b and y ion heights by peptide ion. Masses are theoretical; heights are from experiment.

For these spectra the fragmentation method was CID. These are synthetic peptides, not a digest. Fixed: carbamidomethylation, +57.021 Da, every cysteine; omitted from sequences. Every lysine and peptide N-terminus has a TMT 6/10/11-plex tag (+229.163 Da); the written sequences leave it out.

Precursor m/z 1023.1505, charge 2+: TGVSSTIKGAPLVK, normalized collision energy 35
- 331.218[20] = b1
- 376.276[370] = y1
- 388.239[70] = b2
- 475.344[190] = y2
- 487.308[140] = b3
- 574.340[130] = b4
- 585.902[60] = y7²⁺
- 588.428[20] = y3
- 616.884[50] = b8²⁺
- 642.444[70] = y8²⁺
- 645.395[40] = b9²⁺
- 661.372[290] = b5
- 680.914[210] = b10²⁺
- 685.481[999] = y4
- 692.968[120] = y9²⁺
- 729.440[60] = b11²⁺
- 736.484[100] = y10²⁺
- 756.518[140] = y5
- 762.419[170] = b6
- 780.000[100] = y11²⁺
- 785.982[350] = b12²⁺
- 813.540[539] = y6
- 829.534[30] = y12²⁺
- 835.516[509] = b13²⁺
- 858.045[240] = y13²⁺
- 875.504[160] = b7
- 1170.797[290] = y7
- 1232.761[470] = b8
- 1283.881[100] = y8
- 1289.783[250] = b9
- 1360.820[959] = b10
- 1384.929[380] = y9
- 1457.873[20] = b11
- 1471.961[120] = y10
- 1558.993[250] = y11
- 1570.957[220] = b12
- 1658.062[40] = y12
- 1670.025[460] = b13
- 1715.083[80] = y13

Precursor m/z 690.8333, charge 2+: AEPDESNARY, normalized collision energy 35
- 301.207[150] = b1
- 338.182[10] = y2
- 409.219[30] = y3
- 430.250[529] = b2
- 523.262[20] = y4
- 527.303[10] = b3
- 600.296[260] = b9²⁺
- 610.294[340] = y5
- 642.330[999] = b4
- 739.337[989] = y6
- 771.372[300] = b5
- 854.364[20] = y7
- 858.404[70] = b6
- 951.417[599] = y8
- 972.447[90] = b7
- 1043.484[90] = b8
- 1080.459[90] = y9

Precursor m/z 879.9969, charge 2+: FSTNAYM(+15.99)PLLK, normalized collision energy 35
- 376.276[629] = y1
- 377.239[420] = b1
- 464.271[120] = b2
- 489.360[300] = y2
- 505.301[20] = y6²⁺
- 565.318[110] = b3
- 602.444[130] = y3
- 679.361[230] = b4
- 699.497[999] = y4
- 750.398[410] = b5
- 846.532[160] = y5
- 913.462[400] = b6
- 1009.595[60] = y6
- 1060.497[240] = b7
- 1080.632[50] = y7
- 1157.550[30] = b8
- 1194.675[40] = y8
- 1270.634[30] = b9
- 1295.723[20] = y9
- 1382.755[40] = y10
- 1383.718[180] = b10

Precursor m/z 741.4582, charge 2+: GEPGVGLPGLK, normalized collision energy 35
- 287.192[60] = b1
- 376.276[120] = y1
- 416.234[470] = b2
- 489.360[50] = y2
- 513.287[10] = b3
- 533.845[70] = y9²⁺
- 546.381[40] = y3
- 570.308[70] = b4
- 643.434[999] = y4
- 669.377[170] = b5
- 726.398[190] = b6
- 756.518[40] = y5
- 813.540[250] = y6
- 839.482[480] = b7
- 912.608[60] = y7
- 969.629[30] = y8
- 993.557[30] = b9
- 1066.682[729] = y9
- 1106.641[90] = b10

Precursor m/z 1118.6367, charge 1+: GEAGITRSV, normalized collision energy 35
- 361.219[10] = y3
- 416.234[110] = b2
- 462.267[20] = y4
- 487.271[100] = b3
- 544.293[250] = b4
- 575.351[20] = y5
- 632.373[60] = y6
- 657.377[330] = b5
- 703.410[999] = y7
- 758.425[170] = b6
- 832.452[30] = y8
- 914.526[410] = b7
- 1001.558[190] = b8

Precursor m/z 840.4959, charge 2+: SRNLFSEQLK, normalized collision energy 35
- 317.202[55] = b1
- 376.276[833] = y1
- 473.303[444] = b2
- 489.360[194] = y2
- 490.784[139] = y6²⁺
- 532.290[83] = b7²⁺
- 547.326[83] = y7²⁺
- 587.346[83] = b3
- 596.320[250] = b8²⁺
- 604.348[83] = y8²⁺
- 617.418[999] = y3
- 652.862[222] = b9²⁺
- 682.398[305] = y9²⁺
- 700.430[139] = b4
- 746.461[222] = y4
- 833.493[416] = y5
- 847.499[139] = b5
- 934.531[83] = b6
- 980.561[305] = y6
- 1063.573[611] = b7
- 1093.646[278] = y7
- 1191.632[278] = b8
- 1207.688[500] = y8
- 1304.716[805] = b9
- 1363.790[55] = y9

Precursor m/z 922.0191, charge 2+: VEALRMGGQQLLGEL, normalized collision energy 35
- 329.239[40] = b1
- 458.281[90] = b2
- 522.297[10] = b8²⁺
- 529.318[60] = b3
- 586.326[40] = b9²⁺
- 642.402[80] = b4
- 650.356[400] = b10²⁺
- 693.382[210] = y13²⁺
- 706.898[509] = b11²⁺
- 763.440[689] = b12²⁺
- 791.950[380] = b13²⁺
- 798.503[80] = b5
- 800.451[20] = y7
- 856.472[999] = b14²⁺
- 929.544[20] = b6
- 986.565[40] = b7
- 1043.587[30] = b8
- 1045.535[10] = y10
- 1171.646[60] = b9
- 1201.636[60] = y11
- 1299.704[70] = b10
- 1314.720[40] = y12
- 1385.757[100] = y13
- 1412.788[60] = b11
- 1514.800[90] = y14
- 1525.872[20] = b12